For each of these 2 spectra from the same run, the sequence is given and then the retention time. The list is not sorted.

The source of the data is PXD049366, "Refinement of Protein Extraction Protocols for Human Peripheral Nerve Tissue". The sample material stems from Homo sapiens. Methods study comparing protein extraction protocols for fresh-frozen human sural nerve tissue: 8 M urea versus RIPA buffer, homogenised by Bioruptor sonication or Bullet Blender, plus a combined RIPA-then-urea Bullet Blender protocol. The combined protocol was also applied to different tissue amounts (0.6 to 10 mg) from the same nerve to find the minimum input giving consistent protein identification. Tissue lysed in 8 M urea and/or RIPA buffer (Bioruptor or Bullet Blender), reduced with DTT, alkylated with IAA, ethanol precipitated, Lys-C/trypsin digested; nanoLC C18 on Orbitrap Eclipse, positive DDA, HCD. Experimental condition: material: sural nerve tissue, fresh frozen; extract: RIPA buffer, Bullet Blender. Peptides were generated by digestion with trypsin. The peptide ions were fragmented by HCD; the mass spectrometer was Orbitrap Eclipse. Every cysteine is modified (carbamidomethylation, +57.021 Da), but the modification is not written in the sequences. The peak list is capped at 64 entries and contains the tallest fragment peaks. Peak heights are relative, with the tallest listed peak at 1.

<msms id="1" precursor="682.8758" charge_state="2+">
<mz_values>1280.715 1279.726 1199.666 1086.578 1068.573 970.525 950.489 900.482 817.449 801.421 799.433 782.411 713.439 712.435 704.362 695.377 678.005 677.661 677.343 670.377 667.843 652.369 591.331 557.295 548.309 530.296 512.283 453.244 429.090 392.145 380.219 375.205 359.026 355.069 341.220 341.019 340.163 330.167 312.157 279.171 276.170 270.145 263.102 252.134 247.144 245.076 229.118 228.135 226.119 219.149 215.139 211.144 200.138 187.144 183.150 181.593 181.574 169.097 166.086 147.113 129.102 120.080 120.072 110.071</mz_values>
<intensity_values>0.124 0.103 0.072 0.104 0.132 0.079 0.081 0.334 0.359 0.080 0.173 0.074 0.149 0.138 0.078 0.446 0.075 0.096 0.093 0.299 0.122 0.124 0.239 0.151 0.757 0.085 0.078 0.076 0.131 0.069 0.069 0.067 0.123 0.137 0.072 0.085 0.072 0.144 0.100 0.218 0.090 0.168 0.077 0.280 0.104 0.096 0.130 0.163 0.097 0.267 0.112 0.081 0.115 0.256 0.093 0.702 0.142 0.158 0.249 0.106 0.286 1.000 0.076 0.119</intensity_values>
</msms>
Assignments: y1 +F at 166.086, y2 +L at 279.171, y3 +T at 380.219, y5 +PA at 548.309, y6 +F at 695.377, b2 +ID at 229.118, b3 +T at 330.167, b5 +IN at 557.295, b6 +L at 670.377, b7 +F at 817.449, b10 +PAT at 1086.578, b11 +L at 1199.666, y5-H2O at 530.296, b3-H2O at 312.157, b6-H2O at 652.369, b7-H2O at 799.433, b10-H2O at 1068.573, int(PA) at 169.097, int(TI-CO) at 187.144, int(IN-CO) at 200.138, int(TI) at 215.139, int(IN) at 228.135, int(PAT-H2O) at 252.134, int(PAT) at 270.145, int(INL) at 341.220, int(NLF) at 375.205, immonium F at 120.080
Top candidate: IDTINLFPATLF - secure
RT: 130.4 min

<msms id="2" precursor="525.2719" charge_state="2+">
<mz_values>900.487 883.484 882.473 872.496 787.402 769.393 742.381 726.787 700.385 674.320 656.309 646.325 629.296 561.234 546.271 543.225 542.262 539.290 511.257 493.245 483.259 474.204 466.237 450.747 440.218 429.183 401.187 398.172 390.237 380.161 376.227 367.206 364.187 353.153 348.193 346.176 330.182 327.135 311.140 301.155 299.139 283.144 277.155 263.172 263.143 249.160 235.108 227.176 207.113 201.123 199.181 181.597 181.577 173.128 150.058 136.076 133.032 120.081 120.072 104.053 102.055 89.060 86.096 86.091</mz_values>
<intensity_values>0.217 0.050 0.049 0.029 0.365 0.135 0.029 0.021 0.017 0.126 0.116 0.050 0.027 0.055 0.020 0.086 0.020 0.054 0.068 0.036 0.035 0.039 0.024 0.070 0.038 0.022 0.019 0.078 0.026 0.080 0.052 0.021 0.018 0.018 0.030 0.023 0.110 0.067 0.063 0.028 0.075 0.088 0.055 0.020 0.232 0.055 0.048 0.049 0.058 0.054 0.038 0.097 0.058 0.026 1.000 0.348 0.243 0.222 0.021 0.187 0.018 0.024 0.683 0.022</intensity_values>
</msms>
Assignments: y1 +M at 150.058, y2 +I at 263.143, y3 +L at 376.227, y4 +Y at 539.290, b2 +LS at 201.123, b3 +F at 348.193, b4 +Y at 511.257, b5 +Y at 674.320, b6 +L at 787.402, b7 +I at 900.487, b3-H2O at 330.182, b4-H2O at 493.245, b5-H2O at 656.309, b6-H2O at 769.393, b7-H2O at 882.473, a2 at 173.128, a4 at 483.259, a5 at 646.325, a7 at 872.496, int(LI-CO) at 199.181, int(SF-CO) at 207.113, int(LI) at 227.176, int(SF) at 235.108, int(YL-CO) at 249.160, int(YL) at 277.155, int(FY-CO) at 283.144, int(YY-CO) at 299.139, int(FY) at 311.140, int(YY) at 327.135, int(SFY-H2O) at 380.161, int(YLI) at 390.237, int(SFY) at 398.172, int(YYL) at 440.218, int(FYY) at 474.204, int(SFYY) at 561.234, immonium L/I at 86.096, immonium M at 104.053, immonium F at 120.081, immonium Y at 136.076, b7-H2O iso1 at 883.484
Top candidate: LSFYYLIM - secure
RT: 125.1 min